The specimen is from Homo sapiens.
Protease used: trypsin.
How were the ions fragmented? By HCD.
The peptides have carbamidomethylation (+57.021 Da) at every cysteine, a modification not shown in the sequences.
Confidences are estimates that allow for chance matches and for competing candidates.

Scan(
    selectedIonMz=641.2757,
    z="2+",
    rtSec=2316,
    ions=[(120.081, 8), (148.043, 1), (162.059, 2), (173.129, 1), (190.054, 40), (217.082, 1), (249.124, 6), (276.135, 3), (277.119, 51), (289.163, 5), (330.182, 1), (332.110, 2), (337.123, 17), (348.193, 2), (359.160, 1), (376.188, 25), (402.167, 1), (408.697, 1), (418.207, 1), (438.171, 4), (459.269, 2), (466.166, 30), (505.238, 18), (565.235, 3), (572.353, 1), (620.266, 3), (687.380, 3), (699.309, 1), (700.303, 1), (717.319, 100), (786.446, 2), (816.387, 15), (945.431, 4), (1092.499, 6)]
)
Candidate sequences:
#1 (carb)-M(ox)FQVPDSEGGR (prob. 90%)
Molecular formula: C52H80N16O20S
Calculated mass: 1280.5456 Da
Cleavages seen: 6 of 10
Order not fixed by the main ion series: M1-Q3, G9-R11
Peak annotations: 120.081 = imm(F), 217.082 = internal SE, 276.135 = internal FQ, 289.163 = y_3, 332.110 = internal DSE, 359.160 = y_7(2+), 408.697 = y_8(2+), 418.207 = y_4, 505.238 = y_5, 620.266 = y_6, 699.309 = y_7-H2O, 717.319 = y_7, 816.387 = y_8